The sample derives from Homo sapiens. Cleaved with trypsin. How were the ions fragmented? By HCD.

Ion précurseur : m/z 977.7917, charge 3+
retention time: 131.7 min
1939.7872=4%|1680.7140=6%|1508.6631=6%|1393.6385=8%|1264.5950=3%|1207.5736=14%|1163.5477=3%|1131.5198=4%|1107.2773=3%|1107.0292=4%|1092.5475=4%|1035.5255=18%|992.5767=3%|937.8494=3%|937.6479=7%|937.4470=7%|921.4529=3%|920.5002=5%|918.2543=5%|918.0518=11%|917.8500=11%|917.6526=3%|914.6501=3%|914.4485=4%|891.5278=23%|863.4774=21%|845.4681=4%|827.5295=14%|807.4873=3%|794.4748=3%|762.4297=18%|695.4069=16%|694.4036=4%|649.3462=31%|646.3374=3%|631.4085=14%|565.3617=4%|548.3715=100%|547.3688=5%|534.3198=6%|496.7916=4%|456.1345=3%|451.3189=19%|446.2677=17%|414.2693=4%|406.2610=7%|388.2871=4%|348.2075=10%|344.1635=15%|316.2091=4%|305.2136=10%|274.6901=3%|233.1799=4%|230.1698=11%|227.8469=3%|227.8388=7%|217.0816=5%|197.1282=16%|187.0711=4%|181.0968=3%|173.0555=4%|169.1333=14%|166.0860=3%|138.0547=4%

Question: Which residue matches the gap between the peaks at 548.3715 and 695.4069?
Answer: The gap comes to 147.0354. The residue that fits is methionine (M) with oxidation, residue mass 147.0354.

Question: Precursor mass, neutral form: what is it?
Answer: That works out to 2930.353 Da: (m/z − 1.00728) × 3.

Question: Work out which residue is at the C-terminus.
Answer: K = lysine.

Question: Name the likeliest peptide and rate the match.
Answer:
#1 [TMTpro]-TQDLTGDGDGEDGDGSDTPVM[Oxidation]PK[TMTpro], 0.99

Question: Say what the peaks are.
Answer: 451.3189 [y1]; 548.3715 [y2]; 274.6901 [y2^2+]; 695.4069 [y3]; 348.2075 [y3^2+]; 794.4748 [y4]; 891.5278 [y5]; 446.2677 [y5^2+]; 992.5767 [y6]; 496.7916 [y6^2+]; 406.2610 [b1]; 534.3198 [b2]; 649.3462 [b3]; 762.4297 [b4]; 863.4774 [b5]; 920.5002 [b6]; 1035.5255 [b7]; 1092.5475 [b8]; 1207.5736 [b9]; 1264.5950 [b10]; 1393.6385 [b11]; 1508.6631 [b12]; 1680.7140 [b14]; 1939.7872 [b17]; 631.4085 [y3-CH4SO]; 316.2091 [y3-CH4SO^2+]; 827.5295 [y5-CH4SO]; 414.2693 [y5-CH4SO^2+]; 845.4681 [b5-H2O]; 169.1333 [internal-PV-CO]; 173.0555 [internal-GD]; 187.0711 [internal-GE]; 197.1282 [internal-PV]; 217.0816 [internal-DT]; 344.1635 [internal-PVM[Oxidation]]; 305.2136 [tag ion]

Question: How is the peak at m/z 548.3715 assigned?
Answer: mz=548.3715; ion=y2; description=the last 2 residues (PK), charge 1+